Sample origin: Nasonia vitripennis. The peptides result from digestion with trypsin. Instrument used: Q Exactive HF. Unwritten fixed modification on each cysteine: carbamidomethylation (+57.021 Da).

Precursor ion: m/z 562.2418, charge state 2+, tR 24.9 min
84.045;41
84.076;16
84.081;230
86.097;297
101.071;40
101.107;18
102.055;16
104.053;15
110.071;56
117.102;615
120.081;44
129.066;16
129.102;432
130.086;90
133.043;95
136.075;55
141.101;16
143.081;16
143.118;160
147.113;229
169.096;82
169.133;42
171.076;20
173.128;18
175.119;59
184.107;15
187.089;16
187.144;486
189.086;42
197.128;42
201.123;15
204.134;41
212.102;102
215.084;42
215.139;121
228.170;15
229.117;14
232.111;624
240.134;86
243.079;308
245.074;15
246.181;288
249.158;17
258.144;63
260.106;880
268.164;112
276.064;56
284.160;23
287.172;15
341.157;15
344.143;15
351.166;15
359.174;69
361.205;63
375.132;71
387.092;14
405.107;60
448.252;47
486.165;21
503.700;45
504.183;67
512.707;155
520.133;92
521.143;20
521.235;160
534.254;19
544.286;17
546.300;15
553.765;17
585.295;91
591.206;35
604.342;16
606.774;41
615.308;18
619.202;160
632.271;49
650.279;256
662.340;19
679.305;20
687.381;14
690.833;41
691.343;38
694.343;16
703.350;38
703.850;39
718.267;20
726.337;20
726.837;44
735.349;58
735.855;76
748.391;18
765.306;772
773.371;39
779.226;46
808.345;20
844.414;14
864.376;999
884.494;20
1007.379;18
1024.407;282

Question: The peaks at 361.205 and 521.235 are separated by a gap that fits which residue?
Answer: The observed gap, 160.030, agrees with the residue mass of cysteine (C) with carbamidomethylation, 160.031.

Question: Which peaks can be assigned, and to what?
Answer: {"864.376": "y7", "260.106": "b2", "765.306": "y6", "232.111": "a2", "129.102": "y1-H2O", "246.181": "y2", "1024.407": "y8", "650.279": "y5", "84.081": "immonium K-NH3", "147.113": "y1", "521.235": "y4", "512.707": "y8 2+", "133.043": "immonium C(cam)", "520.133": "int(DECD)", "130.086": "y1-NH3", "375.132": "int(CVD)", "359.174": "b3", "361.205": "y3", "405.107": "int(DEC)", "276.064": "int(CD)", "632.271": "y5-H2O", "503.700": "y8-H2O 2+", "84.045": "immonium E-H2O", "101.107": "immonium K", "1007.379": "y8-NH3", "102.055": "immonium E", "228.170": "y2-H2O", "344.143": "int(VDE)"}

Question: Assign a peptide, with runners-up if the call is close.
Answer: VCVDECDVK
Match confidence: very strong, 99%
Another precursor seems to contribute: TIEKFEKEAQEM(+15.99)GK (3+, m/z 561.95): y2 204.134, b2 215.139, y3 351.166, y6 679.305, b6 748.391, y7 808.345